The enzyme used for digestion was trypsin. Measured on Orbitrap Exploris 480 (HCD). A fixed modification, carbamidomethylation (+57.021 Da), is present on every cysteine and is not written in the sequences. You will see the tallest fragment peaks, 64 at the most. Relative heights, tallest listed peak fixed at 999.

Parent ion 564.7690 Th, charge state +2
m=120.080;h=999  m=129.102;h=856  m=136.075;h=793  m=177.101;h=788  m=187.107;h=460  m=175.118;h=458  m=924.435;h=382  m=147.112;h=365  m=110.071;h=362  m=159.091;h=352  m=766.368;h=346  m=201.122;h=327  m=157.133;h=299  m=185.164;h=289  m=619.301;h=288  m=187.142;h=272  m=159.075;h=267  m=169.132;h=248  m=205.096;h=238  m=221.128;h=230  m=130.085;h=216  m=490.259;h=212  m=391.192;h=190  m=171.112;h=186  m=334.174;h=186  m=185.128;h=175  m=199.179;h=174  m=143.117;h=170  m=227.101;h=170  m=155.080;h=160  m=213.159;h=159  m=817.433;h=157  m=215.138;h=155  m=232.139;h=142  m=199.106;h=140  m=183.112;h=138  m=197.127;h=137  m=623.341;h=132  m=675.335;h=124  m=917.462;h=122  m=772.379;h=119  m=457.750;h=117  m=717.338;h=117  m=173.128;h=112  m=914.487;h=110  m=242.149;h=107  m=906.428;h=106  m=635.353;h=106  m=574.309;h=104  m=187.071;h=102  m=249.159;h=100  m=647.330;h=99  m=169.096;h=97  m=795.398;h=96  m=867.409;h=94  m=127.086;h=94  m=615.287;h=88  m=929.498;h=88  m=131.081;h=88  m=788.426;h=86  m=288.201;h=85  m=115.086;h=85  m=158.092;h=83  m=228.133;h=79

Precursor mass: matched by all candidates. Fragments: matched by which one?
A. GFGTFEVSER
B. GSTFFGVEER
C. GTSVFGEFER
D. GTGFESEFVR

GFGTFEVSER, candidate A.

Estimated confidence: 0.99
Peaks accounted for: immonium F (120.080) | y1-NH3 (158.092) | y1 (175.118) | a2 (177.101) | b2 (205.096) | y3 (391.192) | y4 (490.259) | y5 (619.301) | y6 (766.368) | y7 (867.409) | y8-H2O (906.428) | y8 (924.435)